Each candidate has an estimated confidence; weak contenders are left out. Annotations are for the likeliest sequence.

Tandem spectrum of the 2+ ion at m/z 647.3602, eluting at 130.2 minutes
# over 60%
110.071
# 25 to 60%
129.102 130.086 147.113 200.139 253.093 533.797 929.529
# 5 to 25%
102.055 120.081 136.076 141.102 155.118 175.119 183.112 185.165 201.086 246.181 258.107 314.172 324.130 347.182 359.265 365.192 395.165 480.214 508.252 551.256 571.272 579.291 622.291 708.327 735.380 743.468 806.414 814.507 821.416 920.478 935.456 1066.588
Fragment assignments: 147.113 = y1 +K; 246.181 = y2 +V; 359.265 = y3 +L; 743.468 = y7; 814.507 = y8 +A; 929.529 = y9 +D; 1066.588 = y10 +H; 533.797 = y10++; 365.192 = b3 +NLH; 480.214 = b4 +D; 551.256 = b5 +A; 622.291 = b6 +A; 735.380 = b7 +L; 806.414 = b8 +A; 935.456 = b9 +E; 129.102 = y1-H2O; 130.086 = y1-NH3; 347.182 = b3-H2O; 200.139 = a2; 201.086 = AE internal; 253.093 = HD internal; 258.107 = DAA internal; 314.172 = LAE internal; 324.130 = HDA internal; 395.165 = HDAA internal; 102.055 = imm(E); 110.071 = imm(H)
Interpretation: NLHDAALAELVK
Match confidence: 99%
PTMs: none
Chemical formula: C57H96N16O18
Theoretical neutral mass: 1292.7089 Da
Mass error: -2.3 ppm
Intensity explained: 82%
Stretches of unproven order: N1-L2

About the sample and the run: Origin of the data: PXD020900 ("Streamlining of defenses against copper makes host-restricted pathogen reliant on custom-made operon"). Derived from Bordetella bronchiseptica. The sample: material: cells; medium: Stainer-Scholte medium. Peptides were generated by digestion with trypsin. Acquired on Q Exactive.